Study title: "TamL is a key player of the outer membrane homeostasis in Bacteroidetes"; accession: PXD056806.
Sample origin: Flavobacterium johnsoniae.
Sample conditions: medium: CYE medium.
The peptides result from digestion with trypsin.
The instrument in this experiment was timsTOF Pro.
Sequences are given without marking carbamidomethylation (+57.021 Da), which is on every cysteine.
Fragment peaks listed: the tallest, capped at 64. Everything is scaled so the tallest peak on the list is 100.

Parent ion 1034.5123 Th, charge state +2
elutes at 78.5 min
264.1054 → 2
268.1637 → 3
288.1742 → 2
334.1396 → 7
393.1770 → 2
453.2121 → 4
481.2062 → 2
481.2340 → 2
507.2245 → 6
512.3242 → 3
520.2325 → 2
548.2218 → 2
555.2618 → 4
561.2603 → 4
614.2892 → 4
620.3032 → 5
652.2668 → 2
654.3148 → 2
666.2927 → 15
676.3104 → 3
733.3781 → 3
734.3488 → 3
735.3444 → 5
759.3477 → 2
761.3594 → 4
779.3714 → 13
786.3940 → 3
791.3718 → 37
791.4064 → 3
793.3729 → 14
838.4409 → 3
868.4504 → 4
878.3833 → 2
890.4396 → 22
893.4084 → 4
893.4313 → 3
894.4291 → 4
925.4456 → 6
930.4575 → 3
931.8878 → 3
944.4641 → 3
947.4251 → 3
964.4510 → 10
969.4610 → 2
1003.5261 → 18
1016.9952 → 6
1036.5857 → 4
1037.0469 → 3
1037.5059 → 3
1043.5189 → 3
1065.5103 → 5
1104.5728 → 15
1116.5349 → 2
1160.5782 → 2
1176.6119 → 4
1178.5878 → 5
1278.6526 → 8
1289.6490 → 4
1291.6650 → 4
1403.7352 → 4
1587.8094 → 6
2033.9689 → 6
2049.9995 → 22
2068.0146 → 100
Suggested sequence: AFDFGQLNATLVGNINDMK
Conf.: high
Also possible: none found
Monoisotopic mass: 2067.0095 Da | Matched intensity: 66% | Cleavages seen: 14 of 18 | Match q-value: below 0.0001 | Protein match: Iron complex outermembrane recepter protein (SAMN05444388_105210, A0A1M5P2F0) | Observed mass: 2067.010 Da | Residues the ladder does not order: A1-F2, G5-Q6, D17-K19
Annotation:
264.1054 → 2 (unknown)
268.1637 → 3 (unknown)
288.1742 → 2 (unknown)
334.1396 → 7 (b3+)
393.1770 → 2 (y3+)
453.2121 → 4 (a4+)
481.2062 → 2 (b4+)
481.2340 → 2 (unknown)
507.2245 → 6 (y4+)
512.3242 → 3 (unknown)
520.2325 → 2 (unknown)
548.2218 → 2 (unknown)
555.2618 → 4 (unknown)
561.2603 → 4 (unknown)
614.2892 → 4 (unknown)
620.3032 → 5 (y5+)
652.2668 → 2 (unknown)
654.3148 → 2 (unknown)
666.2927 → 15 (b6+)
676.3104 → 3 (unknown)
733.3781 → 3 (unknown)
734.3488 → 3 (y6+)
735.3444 → 5 (unknown)
759.3477 → 2 (unknown)
761.3594 → 4 (b7-H2O+)
779.3714 → 13 (b7+)
786.3940 → 3 (unknown)
791.3718 → 37 (y7+)
791.4064 → 3 (unknown)
793.3729 → 14 (unknown)
838.4409 → 3 (unknown)
868.4504 → 4 (unknown)
878.3833 → 2 (unknown)
890.4396 → 22 (y8+)
893.4084 → 4 (b8+)
893.4313 → 3 (unknown)
894.4291 → 4 (unknown)
925.4456 → 6 (y17++)
930.4575 → 3 (unknown)
931.8878 → 3 (unknown)
944.4641 → 3 (unknown)
947.4251 → 3 (b9-NH3+)
964.4510 → 10 (b9+)
969.4610 → 2 (unknown)
1003.5261 → 18 (y9+)
1016.9952 → 6 (unknown)
1036.5857 → 4 (unknown)
1037.0469 → 3 (unknown)
1037.5059 → 3 (a10+)
1043.5189 → 3 (unknown)
1065.5103 → 5 (b10+)
1104.5728 → 15 (y10+)
1116.5349 → 2 (unknown)
1160.5782 → 2 (b11-H2O+)
1176.6119 → 4 (unknown)
1178.5878 → 5 (b11+)
1278.6526 → 8 (unknown)
1289.6490 → 4 (y12+)
1291.6650 → 4 (unknown)
1403.7352 → 4 (unknown)
1587.8094 → 6 (y15+)
2033.9689 → 6 (unknown)
2049.9995 → 22 (unknown)
2068.0146 → 100 (parent+)